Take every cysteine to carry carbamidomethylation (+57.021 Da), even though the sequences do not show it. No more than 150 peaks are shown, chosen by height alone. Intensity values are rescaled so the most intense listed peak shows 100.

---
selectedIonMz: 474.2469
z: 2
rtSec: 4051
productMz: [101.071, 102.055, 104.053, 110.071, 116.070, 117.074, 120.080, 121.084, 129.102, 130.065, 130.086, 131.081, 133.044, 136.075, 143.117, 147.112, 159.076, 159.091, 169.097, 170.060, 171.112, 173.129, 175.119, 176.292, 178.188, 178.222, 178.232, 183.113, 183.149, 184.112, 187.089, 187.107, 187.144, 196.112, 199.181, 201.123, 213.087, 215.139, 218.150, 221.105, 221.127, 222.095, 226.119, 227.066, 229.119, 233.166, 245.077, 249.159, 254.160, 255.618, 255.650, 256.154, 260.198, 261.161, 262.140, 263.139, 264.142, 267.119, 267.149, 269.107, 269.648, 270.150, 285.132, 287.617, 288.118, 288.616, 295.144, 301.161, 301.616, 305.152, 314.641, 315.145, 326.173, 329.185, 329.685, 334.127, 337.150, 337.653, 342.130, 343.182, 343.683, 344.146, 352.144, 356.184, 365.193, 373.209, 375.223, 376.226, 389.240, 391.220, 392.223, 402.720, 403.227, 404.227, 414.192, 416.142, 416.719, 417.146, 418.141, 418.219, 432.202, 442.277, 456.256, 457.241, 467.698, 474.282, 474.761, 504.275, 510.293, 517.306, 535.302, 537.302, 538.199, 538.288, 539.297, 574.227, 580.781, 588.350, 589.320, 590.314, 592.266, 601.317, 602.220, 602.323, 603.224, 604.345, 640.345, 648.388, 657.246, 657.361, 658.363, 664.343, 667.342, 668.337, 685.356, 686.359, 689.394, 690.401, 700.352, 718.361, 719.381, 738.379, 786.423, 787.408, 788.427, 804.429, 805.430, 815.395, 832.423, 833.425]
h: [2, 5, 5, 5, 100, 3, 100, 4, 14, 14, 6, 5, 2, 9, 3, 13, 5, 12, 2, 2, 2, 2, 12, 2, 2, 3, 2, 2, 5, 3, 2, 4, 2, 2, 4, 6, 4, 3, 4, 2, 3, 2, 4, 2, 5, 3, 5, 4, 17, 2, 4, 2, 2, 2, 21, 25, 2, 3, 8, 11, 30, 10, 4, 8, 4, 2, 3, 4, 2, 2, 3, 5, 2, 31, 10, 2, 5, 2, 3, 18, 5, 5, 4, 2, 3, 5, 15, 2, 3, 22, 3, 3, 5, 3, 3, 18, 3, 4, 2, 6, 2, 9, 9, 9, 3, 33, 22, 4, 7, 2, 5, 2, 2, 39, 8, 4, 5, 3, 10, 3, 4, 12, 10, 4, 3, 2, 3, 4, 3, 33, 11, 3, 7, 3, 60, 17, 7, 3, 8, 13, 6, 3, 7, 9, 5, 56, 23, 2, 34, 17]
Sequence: RPHFFFP (probable, 85%)
PTMs: none | Calculated mass: 946.4814 Da | Precursor error: -2.2 ppm | Matched intensity: 51% | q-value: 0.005 | From protein: Clusterin (CLU, P10909) | Peptide ends: one end was not made by the enzyme
Peak assignments: 116.070 y1 | 120.080 imm. F | 685.356 b5 | 804.429 a6 | 538.288 b4 | 832.423 b6 | 657.361 a5 | 269.648 b4(2+) | 263.139 y2 | 805.430 a6 M+1 | 391.220 b3 | 343.182 b5(2+) | 686.359 b5 M+1 | 833.425 b6 M+1 | 254.160 b2 | 658.363 a5 M+1 | 270.150 b4(2+) M+1 | 267.149 int(FF-CO) | 667.342 b5-H2O | 510.293 a4 | 343.683 b5(2+) M+1 | 110.071 imm. H | 373.209 b3-H2O | 121.084 imm. F M+1 | 285.132 int(HF) | 295.144 int(FF) | 117.074 y1 M+1 | 668.337 b5-NH3 | 416.719 b6(2+) | 392.223 b3 M+1 | 264.142 y2 M+1 | 815.395 b6-NH3 | 432.202 int(HFF)

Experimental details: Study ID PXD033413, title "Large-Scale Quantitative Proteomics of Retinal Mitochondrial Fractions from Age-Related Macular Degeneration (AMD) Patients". Sample species: Homo sapiens. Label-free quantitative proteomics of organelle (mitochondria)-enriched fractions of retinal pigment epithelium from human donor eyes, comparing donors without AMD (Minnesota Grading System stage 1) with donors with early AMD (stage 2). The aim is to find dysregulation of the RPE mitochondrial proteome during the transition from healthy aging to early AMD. Sample details: material: retinal pigment epithelium, organelle-enriched fraction; clinical group: no AMD (Minnesota Grading System stage 1). Protein cleavage by trypsin. The instrument used was Orbitrap Fusion Lumos.